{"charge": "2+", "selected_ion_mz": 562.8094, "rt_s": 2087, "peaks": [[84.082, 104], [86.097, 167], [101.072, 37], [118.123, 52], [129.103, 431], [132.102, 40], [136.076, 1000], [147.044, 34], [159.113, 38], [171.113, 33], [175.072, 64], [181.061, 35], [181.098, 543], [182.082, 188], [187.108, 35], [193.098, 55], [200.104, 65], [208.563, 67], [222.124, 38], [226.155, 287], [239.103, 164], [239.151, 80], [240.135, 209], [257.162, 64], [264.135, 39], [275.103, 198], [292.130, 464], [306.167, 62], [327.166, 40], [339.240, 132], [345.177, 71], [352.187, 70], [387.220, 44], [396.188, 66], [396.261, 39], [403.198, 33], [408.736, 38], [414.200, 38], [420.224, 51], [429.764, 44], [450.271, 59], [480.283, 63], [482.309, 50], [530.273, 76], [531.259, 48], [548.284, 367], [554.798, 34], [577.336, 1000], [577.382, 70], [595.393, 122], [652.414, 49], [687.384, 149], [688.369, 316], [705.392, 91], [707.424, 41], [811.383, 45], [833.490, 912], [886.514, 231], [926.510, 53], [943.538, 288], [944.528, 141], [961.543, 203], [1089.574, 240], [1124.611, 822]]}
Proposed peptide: YQKQPKIGY, 99%
Modifications: none; Molecular formula: C53H81N13O14; Monoisotopic mass: 1123.6026 Da; Share of listed intensity explained: 73%; Bonds covered: 8 of 8; Measured neutral mass: 1123.604 Da; Order not fixed by the main ion series: none
Identified fragments:
84.082	imm. K-NH3
86.097	imm. L/I
101.072	imm. Q
136.076	imm. Y
171.113	internal-IG
182.082	y1
226.155	internal-PK
239.103	y2
257.162	internal-QK
264.135	a2
275.103	b2-NH3
292.130	b2
339.240	internal-PKI
352.187	y3
387.220	b6^2
396.261	internal-PKIG
403.198	b3-NH3
408.736	y7-NH3^2
420.224	b3
480.283	y4
482.309	internal-KQPK
530.273	b4-H2O
531.259	b4-NH3
548.284	b4
577.336	y5
688.369	y6-NH3
705.392	y6
833.490	y7
886.514	b7
926.510	b8-NH3
943.538	b8
944.528	y8-NH3
961.543	y8
1124.611	p

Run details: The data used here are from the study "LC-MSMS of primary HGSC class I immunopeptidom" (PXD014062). The sample was obtained from Homo sapiens. Survey of the MHC class I immunopeptidome of primary high-grade serous ovarian cancer tumors to find tumor-specific antigens, including those from non-exonic and aberrantly expressed sequences. Each tumor was analysed separately, with some tumors injected twice; there are no treatment or control groups. Which protease was used? None; the peptides were measured undigested. Instrument = Q Exactive HF.